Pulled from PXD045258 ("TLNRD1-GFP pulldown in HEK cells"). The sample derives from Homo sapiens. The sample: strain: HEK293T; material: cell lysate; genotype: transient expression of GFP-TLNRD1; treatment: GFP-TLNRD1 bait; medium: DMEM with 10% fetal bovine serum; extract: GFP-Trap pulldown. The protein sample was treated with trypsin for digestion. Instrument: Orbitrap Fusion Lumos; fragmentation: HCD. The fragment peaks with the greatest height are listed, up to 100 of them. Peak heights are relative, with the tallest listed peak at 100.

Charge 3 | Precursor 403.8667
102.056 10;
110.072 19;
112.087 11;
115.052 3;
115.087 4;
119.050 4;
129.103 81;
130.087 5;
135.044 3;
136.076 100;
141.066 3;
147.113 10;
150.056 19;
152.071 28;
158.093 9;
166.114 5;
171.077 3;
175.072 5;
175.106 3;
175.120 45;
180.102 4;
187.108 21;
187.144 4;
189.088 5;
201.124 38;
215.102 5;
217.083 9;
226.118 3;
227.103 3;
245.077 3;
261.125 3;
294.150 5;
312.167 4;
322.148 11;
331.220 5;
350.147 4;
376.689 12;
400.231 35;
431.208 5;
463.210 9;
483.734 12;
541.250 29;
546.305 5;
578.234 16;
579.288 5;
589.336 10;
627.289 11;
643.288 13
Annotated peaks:
| m/z | ion |
|---|---|
| 175.120 | y(1) +R |
| 331.220 | y(2) +R |
| 166.114 | y(2)++ |
| 312.167 | y(4)++ +YE |
| 376.689 | y(5)++ +E |
| 483.734 | y(7)++ +VD |
| 541.250 | y(8)++ +D |
| 158.093 | y(1)-NH3 |
| 226.118 | b(2)-H2O |
| 227.103 | b(2)-NH3 |
| 102.056 | imm(E) |
| 112.087 | imm(R-NH3) |
| 136.076 | imm(Y) |
Hits:
  KDVDEYERR, 99%
PTMs: none; Elemental formula: C50H80N16O19; Explained intensity: 37%; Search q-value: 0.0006; Protein: Msx2-interacting protein (SPEN, Q96T58); Protein positions: 1197-1205; Precursor neutral mass: 1208.578 Da; Order taken from the database: V3-D4, Y6-E7